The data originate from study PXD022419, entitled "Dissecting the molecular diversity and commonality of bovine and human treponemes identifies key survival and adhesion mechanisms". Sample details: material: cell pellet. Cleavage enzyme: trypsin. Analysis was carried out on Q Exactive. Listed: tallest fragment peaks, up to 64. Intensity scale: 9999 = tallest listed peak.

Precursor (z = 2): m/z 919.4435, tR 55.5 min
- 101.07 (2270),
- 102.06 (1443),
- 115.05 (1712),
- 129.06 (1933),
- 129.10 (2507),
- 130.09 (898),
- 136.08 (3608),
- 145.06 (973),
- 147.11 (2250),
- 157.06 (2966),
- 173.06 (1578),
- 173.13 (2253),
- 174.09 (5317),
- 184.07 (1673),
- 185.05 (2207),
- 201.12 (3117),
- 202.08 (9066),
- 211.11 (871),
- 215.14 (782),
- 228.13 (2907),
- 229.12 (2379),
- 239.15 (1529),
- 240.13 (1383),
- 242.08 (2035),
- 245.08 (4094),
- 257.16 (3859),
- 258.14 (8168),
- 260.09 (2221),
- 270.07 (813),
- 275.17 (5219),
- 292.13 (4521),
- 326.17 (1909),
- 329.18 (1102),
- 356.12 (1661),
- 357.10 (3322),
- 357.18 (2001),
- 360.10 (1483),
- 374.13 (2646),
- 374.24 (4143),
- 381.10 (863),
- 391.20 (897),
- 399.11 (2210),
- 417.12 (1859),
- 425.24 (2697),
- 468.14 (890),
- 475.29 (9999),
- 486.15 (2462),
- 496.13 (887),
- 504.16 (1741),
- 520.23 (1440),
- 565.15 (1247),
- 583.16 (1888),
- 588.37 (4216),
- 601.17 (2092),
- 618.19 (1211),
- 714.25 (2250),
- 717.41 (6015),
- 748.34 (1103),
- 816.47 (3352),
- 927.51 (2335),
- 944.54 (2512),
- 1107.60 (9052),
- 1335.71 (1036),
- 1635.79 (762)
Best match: NSGDEDLYQVEITVQK
How sure: confident, 99%
Molecular formula: C78H124N20O31 | Monoisotopic mass: 1836.8741 Da | Explained intensity: 84% | From protein: Fibronectin type-III domain-containing protein (HMPREF9195_00674, A0AA87NW58)
Peak annotations: 147.11 y1, 275.17 y2, 374.24 y3, 475.29 y4, 588.37 y5, 717.41 y6, 816.47 y7, 944.54 y8, 1107.60 y9, 1335.71 y11, 202.08 b2, 374.13 b4, 618.19 b6, 129.10 y1-H2O, 130.09 y1-NH3, 257.16 y2-H2O, 258.14 y2-NH3, 927.51 y8-NH3, 184.07 b2-H2O, 185.05 b2-NH3, 242.08 b3-NH3, 356.12 b4-H2O, 357.10 b4-NH3, 486.15 b5-NH3, 601.17 b6-NH3, 714.25 b7-NH3, 174.09 a2, 145.06 SG internal, 173.06 GD internal, 173.13 TV-CO internal, 201.12 TV internal, 215.14 IT internal, 228.13 QV internal, 229.12 DL internal, 245.08 DE internal, 260.09 SGD internal, 292.13 YQ internal, 329.18 TVQ internal, 357.18 QVE internal, 360.10 DED internal, 391.20 YQV internal, 417.12 GDED internal, 520.23 DLYQ internal, 101.07 immonium Q, 102.06 immonium E, 136.08 immonium Y